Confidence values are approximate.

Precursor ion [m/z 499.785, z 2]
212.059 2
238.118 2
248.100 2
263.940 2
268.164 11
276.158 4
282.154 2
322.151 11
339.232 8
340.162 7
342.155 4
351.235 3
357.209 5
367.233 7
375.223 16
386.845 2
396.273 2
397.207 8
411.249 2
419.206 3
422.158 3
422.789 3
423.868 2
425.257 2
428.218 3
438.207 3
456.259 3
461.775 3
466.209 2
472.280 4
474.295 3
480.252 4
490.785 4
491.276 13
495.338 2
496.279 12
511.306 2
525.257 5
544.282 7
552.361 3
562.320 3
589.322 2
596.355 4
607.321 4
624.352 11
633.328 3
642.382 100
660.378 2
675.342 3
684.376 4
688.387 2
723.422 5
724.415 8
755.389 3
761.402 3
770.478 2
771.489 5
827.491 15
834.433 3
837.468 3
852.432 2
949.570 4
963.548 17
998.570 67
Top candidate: GNGKPAVVEK
Probability: 0.99
Molecular formula: C43H75N13O14
Bond coverage: 6 of 9
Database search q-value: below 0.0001
Observed mass: 997.555 Da
Stretches of unproven order: G1-N2, P5-A6, E9-K10
Assigned peaks:
276.16  y2
375.22  y3
474.30  y4
642.38  y6
770.48  y7
827.49  y8
624.35  b7
723.42  b8
357.21  y3-H2O
340.16  b4-NH3
607.32  b7-NH3
834.43  b9-H2O
596.36  a7
490.79  p-H2O(2+)
491.28  p-NH3(2+)
998.57  p
268.16  int. PAV
367.23  int. PAVV
496.28  int. PAVVE

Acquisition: The sample analysed here came from Flavobacterium johnsoniae. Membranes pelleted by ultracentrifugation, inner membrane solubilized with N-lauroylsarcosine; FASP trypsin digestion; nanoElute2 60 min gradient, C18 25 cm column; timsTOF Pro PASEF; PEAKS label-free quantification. Protein cleavage by trypsin. Source instrument: timsTOF Pro.